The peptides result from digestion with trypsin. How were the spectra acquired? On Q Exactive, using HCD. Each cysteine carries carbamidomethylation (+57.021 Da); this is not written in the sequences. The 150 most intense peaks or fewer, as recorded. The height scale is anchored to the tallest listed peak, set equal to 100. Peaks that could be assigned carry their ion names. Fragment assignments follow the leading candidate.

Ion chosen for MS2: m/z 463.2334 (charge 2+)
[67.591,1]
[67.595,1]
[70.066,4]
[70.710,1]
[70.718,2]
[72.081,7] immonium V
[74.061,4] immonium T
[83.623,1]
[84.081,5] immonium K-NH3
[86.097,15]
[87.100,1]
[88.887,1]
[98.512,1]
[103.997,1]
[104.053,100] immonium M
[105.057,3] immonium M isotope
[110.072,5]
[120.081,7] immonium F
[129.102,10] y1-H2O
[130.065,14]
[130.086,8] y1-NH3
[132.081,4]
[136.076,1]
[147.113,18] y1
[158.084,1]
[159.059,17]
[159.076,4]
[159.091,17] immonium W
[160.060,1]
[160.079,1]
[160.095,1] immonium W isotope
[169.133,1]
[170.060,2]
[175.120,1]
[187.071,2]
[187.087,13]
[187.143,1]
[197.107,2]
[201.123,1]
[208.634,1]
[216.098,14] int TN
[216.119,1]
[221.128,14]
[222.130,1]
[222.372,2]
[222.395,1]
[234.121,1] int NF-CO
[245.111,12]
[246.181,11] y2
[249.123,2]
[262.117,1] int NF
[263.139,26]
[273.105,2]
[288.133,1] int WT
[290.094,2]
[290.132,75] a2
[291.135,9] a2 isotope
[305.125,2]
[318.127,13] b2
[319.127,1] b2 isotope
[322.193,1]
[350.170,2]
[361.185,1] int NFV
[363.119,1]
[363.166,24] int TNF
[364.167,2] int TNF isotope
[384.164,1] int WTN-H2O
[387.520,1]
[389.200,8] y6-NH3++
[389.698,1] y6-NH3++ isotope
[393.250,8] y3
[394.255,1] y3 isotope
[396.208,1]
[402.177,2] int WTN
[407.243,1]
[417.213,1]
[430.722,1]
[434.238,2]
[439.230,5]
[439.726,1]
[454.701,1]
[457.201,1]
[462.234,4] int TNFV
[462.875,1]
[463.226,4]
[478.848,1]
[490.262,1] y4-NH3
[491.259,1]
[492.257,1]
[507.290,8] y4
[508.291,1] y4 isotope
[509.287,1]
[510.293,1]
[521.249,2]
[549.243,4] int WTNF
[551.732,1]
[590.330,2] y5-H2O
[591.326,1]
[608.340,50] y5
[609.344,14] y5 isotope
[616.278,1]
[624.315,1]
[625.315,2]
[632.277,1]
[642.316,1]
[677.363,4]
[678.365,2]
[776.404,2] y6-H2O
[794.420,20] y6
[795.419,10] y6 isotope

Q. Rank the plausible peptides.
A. MWTNFVK (prob. 0.99)

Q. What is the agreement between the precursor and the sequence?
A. Error in ppm: -0.6 (calculated m/z 463.2337).

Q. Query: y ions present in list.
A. y1, y2, y3, y4, y5 and y6.

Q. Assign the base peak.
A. The signal at m/z 104.053 corresponds to immonium M, namely the immonium ion of methionine.

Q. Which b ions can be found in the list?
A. b2.